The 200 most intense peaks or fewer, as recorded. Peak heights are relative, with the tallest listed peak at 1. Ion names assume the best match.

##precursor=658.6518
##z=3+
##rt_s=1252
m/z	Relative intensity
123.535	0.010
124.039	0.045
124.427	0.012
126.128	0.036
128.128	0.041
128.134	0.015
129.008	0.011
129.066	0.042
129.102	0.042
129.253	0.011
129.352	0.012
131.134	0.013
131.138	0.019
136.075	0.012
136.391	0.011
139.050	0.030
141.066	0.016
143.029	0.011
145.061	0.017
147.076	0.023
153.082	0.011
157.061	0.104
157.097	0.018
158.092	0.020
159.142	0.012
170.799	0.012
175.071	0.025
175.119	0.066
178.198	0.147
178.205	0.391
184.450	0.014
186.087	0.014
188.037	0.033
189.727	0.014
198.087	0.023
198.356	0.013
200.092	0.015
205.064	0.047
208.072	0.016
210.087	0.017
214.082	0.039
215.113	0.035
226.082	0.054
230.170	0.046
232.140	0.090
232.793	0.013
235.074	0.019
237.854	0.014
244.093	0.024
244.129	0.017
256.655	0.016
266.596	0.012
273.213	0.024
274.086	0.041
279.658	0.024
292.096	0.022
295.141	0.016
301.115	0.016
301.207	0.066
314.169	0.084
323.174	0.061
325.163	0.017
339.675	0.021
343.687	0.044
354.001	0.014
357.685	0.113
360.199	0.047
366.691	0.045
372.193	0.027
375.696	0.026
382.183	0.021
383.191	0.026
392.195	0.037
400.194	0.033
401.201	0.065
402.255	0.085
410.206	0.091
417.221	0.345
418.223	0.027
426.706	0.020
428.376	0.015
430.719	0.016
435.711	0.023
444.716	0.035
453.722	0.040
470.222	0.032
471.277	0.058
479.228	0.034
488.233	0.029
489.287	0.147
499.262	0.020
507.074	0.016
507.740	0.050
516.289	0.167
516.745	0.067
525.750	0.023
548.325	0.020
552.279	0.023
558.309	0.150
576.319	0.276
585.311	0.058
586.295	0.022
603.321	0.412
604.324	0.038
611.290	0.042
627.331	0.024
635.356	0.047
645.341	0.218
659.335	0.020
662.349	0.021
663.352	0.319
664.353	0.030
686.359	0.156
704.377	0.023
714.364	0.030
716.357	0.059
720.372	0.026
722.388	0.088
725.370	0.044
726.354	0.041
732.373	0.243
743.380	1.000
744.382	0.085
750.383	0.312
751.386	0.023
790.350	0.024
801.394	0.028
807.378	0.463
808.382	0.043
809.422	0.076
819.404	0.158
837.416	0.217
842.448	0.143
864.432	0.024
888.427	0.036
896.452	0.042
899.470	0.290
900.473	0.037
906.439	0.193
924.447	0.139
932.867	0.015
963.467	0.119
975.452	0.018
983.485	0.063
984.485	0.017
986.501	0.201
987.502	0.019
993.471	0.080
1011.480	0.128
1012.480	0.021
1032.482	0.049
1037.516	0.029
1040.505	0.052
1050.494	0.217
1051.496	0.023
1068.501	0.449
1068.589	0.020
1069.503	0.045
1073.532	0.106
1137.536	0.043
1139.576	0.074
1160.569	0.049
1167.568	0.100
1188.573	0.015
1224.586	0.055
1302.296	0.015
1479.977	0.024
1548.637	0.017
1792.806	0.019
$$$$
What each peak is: tag reporter = 126.13 | tag reporter = 128.13 | tag reporter = 128.13 | GV-28 internal = 129.10 | tag reporter = 131.13 | tag reporter = 131.14 | SG internal = 145.06 | SS-28 internal = 147.08 | SS-18 internal = 157.06 | GV internal = 157.10 | y1-17 = 158.09 | SS internal = 175.07 | y1 = 175.12 | GQ internal = 186.09 | GM[Oxidation] internal = 205.06 | y2-17 = 215.11 | cleaved tag = 230.17 | y2 = 232.14 | M[Oxidation]S internal = 235.07 | SGV internal = 244.13 | a1 = 273.21 | GM[Oxidation]S-18 internal = 274.09 | GM[Oxidation]S internal = 292.10 | b1 = 301.21 | y3 = 360.20 | y4-17 = 400.19 | b2 = 402.26 | y4 = 417.22 | y4+i = 418.22 | y9^2 = 453.72 | b3-18 = 471.28 | b3 = 489.29 | y5-17 = 499.26 | y5 = 516.29 | y11-18^2 = 516.75 | y11^2 = 525.75 | a4 = 548.33 | b4-18 = 558.31 | b4 = 576.32 | y6-18 = 585.31 | y6-17 = 586.30 | y6 = 603.32 | y6+i = 604.32 | a5 = 635.36 | b5-18 = 645.34 | b5 = 663.35 | b5+i = 664.35 | y7-64 = 686.36 | a6 = 722.39 | b6-18 = 732.37 | y8-64 = 743.38 | y8-64+i = 744.38 | b6 = 750.38 | b6+i = 751.39 | y8-17 = 790.35 | y8 = 807.38 | y8+i = 808.38 | a7 = 809.42 | b7-18 = 819.40 | b7 = 837.42 | y9-64 = 842.45 | a8 = 896.45 | y10-64 = 899.47 | y10-64+i = 900.47 | y9 = 906.44 | b8 = 924.45 | y10 = 963.47 | a9 = 983.49 | a9+i = 984.49 | y11-64 = 986.50 | y11-64+i = 987.50 | b9-18 = 993.47 | b9 = 1011.48 | b9+i = 1012.48 | y11-18 = 1032.48 | a10 = 1040.51 | y11 = 1050.49 | y11+i = 1051.50 | b10 = 1068.50 | b10+i = 1069.50 | y12-64 = 1073.53 | y12 = 1137.54 | a11 = 1139.58 | y13-64 = 1160.57 | b11 = 1167.57 | b12 = 1224.59
Best hit: [TMT6plex]-ATSSSSSSSGVGM[Oxidation]SVGQGR
Confidence in the match: very high, 99%
Mods: a TMT 6/10/11-plex tag on the N-terminus and oxidation on M13
Bond coverage: 18 of 18
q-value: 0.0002
Organism: Mus musculus
Measured neutral mass: 1972.934 Da
Stretches of unproven order: none

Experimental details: Taxonomy: Mus musculus. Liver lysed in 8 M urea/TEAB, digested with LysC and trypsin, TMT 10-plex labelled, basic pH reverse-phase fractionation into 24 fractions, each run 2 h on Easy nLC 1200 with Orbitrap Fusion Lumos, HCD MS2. Sample details: run type: fraction series; material: liver; genotype: Hlcs floxed; time: 24 h fasted; tmt mix: eGFP-injected control and iCre-injected Hlcs liver knockout; fraction: 6. The sample was digested using trypsin. The peptide ions were fragmented by HCD; the mass spectrometer was Orbitrap Fusion Lumos.